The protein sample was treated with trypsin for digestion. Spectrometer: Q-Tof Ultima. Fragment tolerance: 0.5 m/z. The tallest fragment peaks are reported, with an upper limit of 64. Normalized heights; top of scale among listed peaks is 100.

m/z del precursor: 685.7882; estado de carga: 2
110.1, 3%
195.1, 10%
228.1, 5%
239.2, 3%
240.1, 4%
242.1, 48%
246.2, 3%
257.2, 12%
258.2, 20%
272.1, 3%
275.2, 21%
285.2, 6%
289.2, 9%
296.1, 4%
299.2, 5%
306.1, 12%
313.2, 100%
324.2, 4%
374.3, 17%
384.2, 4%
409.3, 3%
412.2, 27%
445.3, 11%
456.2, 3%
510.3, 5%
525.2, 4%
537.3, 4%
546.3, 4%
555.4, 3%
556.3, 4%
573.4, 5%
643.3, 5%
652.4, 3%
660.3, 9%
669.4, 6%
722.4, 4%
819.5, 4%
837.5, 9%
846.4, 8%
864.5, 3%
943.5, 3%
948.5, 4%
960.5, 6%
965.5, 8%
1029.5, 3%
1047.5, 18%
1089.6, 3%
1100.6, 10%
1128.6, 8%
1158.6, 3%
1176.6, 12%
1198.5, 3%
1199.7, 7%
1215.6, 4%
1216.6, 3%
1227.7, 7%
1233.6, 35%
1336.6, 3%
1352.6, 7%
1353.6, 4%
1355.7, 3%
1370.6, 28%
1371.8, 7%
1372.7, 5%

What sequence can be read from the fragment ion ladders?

Neutral mass 1369.562 Da (precursor m/z 685.7882, 2+).

The y-ion series, read from the C-terminus, with a start of 19.018 (water plus a proton):
y2 289.2: +270.2 = a gap that could be N + R
y4 546.3: +257.1 = a gap that could be A + W, or C(+57.02) + P, or E + K/Q, or R + T
y5 660.3: +114.0 = N
y6 846.4: +186.1 = W
y7 960.5: +114.1 = N
y8 1047.5: +87.0 = S
y9 1176.6: +129.1 = E
y10 1233.6: +57.0 = G
Last y ion to MH+: 137.0 = H

b series, read from the N-terminus, beginning at a proton (1.007):
b2 195.1: +194.1 = a gap that could be G + H, or P + P
b3 324.2: +129.1 = E
b5 525.2: +201.0 = a gap that could be N + S

So far the sequence reads HGESNWN[257.1][270.2], with masses in place of the unread parts.

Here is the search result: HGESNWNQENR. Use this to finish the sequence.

QE weighs 257.101, for the gap of 257.1.
NR weighs 270.144, for the gap of 270.2.
Its calculated mass is 1369.576 Da, and the precursor gives 1369.562.

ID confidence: confident, 99%
Labelled peaks:
289.2: y2
546.3: y4
660.3: y5
846.4: y6
960.5: y7
1047.5: y8
1176.6: y9
1233.6: y10
195.1: b2
324.2: b3
525.2: b5
272.1: y2-NH3
643.3: y5-NH3
943.5: y7-NH3
1029.5: y8-H2O
1158.6: y9-H2O
1215.6: y10-H2O
306.1: b3-H2O
296.1: a3